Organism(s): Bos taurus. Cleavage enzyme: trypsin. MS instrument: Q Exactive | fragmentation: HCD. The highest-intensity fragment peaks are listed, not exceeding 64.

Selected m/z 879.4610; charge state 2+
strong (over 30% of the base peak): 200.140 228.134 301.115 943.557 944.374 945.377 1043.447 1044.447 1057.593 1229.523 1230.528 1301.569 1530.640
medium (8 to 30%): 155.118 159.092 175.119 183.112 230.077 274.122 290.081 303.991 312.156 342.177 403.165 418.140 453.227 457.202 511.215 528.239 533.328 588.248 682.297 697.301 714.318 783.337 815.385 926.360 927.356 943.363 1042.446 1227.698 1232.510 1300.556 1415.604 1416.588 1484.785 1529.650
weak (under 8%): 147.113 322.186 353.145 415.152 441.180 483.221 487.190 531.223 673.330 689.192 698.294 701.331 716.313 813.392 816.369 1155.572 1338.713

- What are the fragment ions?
  y1 = 147.113; b2 = 274.122; b3 = 403.165; b4 = 531.223; y5 = 533.328; b5 = 588.248; b6 = 701.331; b7 = 815.385; y9 = 943.557; y10 = 1057.593; y12 = 1227.698; y13-NH3 = 1338.713; y14 = 1484.785

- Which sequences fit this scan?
  LC(cam)EQGINPEALSSVIK
Estimated confidence: near certain
Apparently also in the isolation window: NINDAWVC(cam)TNDMFR, 2+, precursor 878.39. Ions: y1 = 175.119; b2 = 228.134; y2 = 322.186; b3 = 342.177; y3 = 453.227; b4 = 457.202; b5 = 528.239; y5 = 682.297; b6 = 714.318; b7 = 813.392; y8 = 1042.446